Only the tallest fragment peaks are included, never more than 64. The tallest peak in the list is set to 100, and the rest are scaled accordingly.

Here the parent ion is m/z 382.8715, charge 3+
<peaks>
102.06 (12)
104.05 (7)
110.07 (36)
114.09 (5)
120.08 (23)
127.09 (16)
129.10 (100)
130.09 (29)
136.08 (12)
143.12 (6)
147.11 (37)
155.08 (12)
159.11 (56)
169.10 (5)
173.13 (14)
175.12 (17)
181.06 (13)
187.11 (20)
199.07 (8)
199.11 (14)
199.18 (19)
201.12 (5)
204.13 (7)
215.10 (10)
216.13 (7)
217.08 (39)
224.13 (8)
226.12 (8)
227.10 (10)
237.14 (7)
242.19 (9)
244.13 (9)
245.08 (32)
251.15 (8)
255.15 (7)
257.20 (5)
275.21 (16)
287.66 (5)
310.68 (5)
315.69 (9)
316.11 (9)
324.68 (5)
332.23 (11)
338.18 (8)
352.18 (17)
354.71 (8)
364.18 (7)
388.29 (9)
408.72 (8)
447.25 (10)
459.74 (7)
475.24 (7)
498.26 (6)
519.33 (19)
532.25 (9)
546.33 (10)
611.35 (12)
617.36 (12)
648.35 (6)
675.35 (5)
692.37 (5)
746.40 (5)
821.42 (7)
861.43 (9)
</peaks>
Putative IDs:
#1 SVVDEAVDKGK - high
Mods: none; Elemental formula: C48H83N13O19; Monoisotopic mass: 1145.5928 Da; Precursor error: -0.1 ppm; Backbone bonds with an ion: 9 of 10
Peak annotations: {"immonium E": 102.06, "y1-H2O+": 129.10, "y1-NH3+": 130.09, "y1+": 147.11, "a2+": 159.11, "b2-H2O+": 169.10, "b2+": 187.11, "y2+": 204.13, "internal DEA": 316.11, "y3+": 332.23, "y4+": 447.25, "y5+": 546.33, "y6+": 617.36, "y7+": 746.40, "y8+": 861.43}

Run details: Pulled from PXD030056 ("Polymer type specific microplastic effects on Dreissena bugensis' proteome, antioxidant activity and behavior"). organism=Dreissena rostriformis bugensis. The sample: material: digestive gland. The proteins were cleaved with trypsin. Which instrument? Q Exactive HF-X.